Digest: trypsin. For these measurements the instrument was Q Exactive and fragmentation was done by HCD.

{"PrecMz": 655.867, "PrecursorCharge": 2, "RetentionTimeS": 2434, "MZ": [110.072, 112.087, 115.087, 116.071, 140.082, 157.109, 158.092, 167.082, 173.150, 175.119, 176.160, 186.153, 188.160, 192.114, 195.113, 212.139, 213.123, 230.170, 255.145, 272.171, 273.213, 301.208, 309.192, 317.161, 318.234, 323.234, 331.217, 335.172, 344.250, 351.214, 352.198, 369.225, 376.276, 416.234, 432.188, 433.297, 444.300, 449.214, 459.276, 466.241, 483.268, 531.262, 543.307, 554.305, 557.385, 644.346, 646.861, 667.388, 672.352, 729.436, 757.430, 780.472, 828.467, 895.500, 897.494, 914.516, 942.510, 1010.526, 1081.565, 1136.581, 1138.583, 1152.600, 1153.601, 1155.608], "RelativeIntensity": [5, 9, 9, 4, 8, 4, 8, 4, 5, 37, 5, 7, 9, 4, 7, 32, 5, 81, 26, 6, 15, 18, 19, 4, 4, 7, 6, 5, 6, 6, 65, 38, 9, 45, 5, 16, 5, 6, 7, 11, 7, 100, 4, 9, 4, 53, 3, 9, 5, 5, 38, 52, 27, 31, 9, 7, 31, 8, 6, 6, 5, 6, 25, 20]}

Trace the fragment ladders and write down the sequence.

Precursor neutral mass is 1309.719 Da (m/z 655.867, charge state 2+).

The y ladder begins at 19.018 (water plus a proton) and is read from the C-terminus:
y1 175.119: +156.101 = R
y2 272.171: +97.052 = P
y3 369.225: +97.054 = P
y4 483.268: +114.043 = N
y5 554.305: +71.037 = A
y6 667.388: +113.083 = L/I
y7 780.472: +113.084 = L/I
y8 895.500: +115.028 = D
y9 1010.526: +115.026 = D
Interval from the last y ion to the full peptide (MH+): 300.20 = A with the terminal +229.16

The b ladder begins at 1.007 (a proton) and is read from the N-terminus:
b1 301.208: +300.201 = A with the terminal +229.16
b2 416.234: +115.026 = D
b3 531.262: +115.028 = D
b4 644.346: +113.084 = L/I
b5 757.430: +113.084 = L/I
b6 828.467: +71.037 = A
b7 942.510: +114.043 = N
Step from the last b ion to MH+ less water: 350.21 = residues not identified by this step

We match the spectrum to (tmt)-ADDILANPPR, calculated mass 1309.719 Da. The masses do not tell L from I, so that choice is not read from the ladders.

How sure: 99%
Matched peaks:
y1 175.119
y2 272.171
y3 369.225
y4 483.268
y5 554.305
y6 667.388
y7 780.472
y8 895.500
y9 1010.526
b1 301.208
b2 416.234
b3 531.262
b4 644.346
b5 757.430
b6 828.467
b7 942.510
y1-H2O 157.109
y1-NH3 158.092
y2-NH3 255.145
y3-H2O 351.214
y3-NH3 352.198
y4-NH3 466.241
a1 273.213
a5 729.436
a7 914.516
parent-H2O²⁺ 646.861
int PP 195.113
Imm-R-NH3 112.087
whole tag 230.170